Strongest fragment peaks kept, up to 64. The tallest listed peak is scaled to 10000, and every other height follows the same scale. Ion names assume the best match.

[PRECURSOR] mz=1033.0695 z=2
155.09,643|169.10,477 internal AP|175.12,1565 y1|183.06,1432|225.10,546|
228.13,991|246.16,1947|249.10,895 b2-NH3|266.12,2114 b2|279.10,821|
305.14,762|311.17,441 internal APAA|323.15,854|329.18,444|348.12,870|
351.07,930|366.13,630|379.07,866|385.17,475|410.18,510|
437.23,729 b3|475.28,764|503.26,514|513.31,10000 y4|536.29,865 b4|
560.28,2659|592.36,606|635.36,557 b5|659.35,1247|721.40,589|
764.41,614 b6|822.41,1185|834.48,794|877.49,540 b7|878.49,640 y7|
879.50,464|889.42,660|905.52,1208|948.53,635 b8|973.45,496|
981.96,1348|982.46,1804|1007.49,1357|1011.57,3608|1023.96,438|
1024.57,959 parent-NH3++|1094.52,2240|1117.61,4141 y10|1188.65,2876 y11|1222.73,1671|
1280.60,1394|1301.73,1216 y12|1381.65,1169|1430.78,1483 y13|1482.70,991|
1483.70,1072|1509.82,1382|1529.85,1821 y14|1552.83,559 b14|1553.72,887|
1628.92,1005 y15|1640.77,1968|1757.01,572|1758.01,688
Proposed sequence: HQK[Carbamyl]VVEIAPAAHLDPQLR
Confidence: 0.90
PTMs: carbamylation on K3
Elemental formula: C91H149N29O26
Explained intensity: 42%
Cleavages seen: 10 of 17
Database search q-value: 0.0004
Precursor neutral mass: 2064.124 Da
Residues whose order the peaks leave open: H1-Q2, P9-A11, H12-D14, P15-L17

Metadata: Material from Homo sapiens was analysed. Digest: trypsin. Peptides were fragmented with HCD and the spectra were recorded on Q Exactive HF.